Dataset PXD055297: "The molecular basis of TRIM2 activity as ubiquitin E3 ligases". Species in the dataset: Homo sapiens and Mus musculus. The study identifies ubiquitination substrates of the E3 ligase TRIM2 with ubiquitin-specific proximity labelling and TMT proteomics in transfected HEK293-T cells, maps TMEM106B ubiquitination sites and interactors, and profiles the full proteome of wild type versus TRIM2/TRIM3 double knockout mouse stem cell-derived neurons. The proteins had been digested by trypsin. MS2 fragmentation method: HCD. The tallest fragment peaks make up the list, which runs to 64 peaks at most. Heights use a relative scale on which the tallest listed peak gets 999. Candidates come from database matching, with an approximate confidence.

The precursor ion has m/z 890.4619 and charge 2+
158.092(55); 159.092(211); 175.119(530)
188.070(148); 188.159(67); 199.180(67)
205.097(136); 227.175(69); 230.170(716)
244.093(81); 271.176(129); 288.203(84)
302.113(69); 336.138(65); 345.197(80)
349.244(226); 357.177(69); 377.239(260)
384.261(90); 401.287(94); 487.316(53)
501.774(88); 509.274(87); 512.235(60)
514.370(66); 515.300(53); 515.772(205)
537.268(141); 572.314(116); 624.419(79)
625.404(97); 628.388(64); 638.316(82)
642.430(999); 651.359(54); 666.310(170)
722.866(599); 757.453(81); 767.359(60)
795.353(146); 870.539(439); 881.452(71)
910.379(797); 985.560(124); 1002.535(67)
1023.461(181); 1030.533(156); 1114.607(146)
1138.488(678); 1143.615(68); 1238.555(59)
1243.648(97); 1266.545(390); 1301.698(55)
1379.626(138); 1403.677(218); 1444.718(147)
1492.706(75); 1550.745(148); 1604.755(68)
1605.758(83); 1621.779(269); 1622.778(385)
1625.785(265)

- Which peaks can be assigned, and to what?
  158.092 y1-17 | 175.119 y1 | 199.180 internal IL-28 | 227.175 internal IL | 230.170 whole tag | 244.093 internal DQ | 271.176 y2-17 | 288.203 y2 | 349.244 a1 | 357.177 internal IDQ | 377.239 b1 | 384.261 y3-17 | 401.287 y3 | 509.274 a2 | 514.370 y4 | 537.268 b2 | 625.404 y5-17 | 638.316 a3 | 642.430 y5 | 666.310 b3 | 757.453 y6 | 767.359 a4 | 795.353 b4 | 870.539 y7 | 881.452 prec-18(2+) | 910.379 b5 | 985.560 y8 | 1023.461 b6 | 1114.607 y9 | 1138.488 b7 | 1238.555 a8 | 1243.648 y10 | 1266.545 b8 | 1379.626 b9 | 1403.677 y11 | 1492.706 b10

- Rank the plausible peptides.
    [TMT6plex]-FC[Carbamidomethyl]EEDIDQILLR, 99%